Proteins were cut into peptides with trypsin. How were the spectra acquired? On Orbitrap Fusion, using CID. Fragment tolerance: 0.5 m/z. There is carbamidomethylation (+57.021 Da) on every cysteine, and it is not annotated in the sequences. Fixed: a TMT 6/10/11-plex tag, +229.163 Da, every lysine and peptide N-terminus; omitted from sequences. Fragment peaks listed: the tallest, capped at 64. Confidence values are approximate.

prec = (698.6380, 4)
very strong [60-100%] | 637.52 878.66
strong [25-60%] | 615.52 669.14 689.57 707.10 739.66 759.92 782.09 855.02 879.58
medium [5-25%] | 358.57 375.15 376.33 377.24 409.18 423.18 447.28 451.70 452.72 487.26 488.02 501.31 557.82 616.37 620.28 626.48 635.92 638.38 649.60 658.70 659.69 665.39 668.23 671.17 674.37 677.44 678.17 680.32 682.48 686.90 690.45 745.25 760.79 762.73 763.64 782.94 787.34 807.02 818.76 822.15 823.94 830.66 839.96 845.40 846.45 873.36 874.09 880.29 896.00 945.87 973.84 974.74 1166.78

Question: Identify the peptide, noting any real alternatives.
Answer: KEEGVIDSSDKEIVAEAER (confident, 99%)

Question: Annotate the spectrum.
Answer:
375.15 y3
501.31 b5²⁺
557.82 b6²⁺
615.52 b7²⁺
637.52 y9²⁺
674.37 y6
707.10 b13³⁺
759.92 b10²⁺
782.09 y12²⁺
787.34 y7
845.40 b3
896.00 y14²⁺
945.87 y15²⁺

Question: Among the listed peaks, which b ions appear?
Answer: b3, b5, b6, b7, b10 and b13.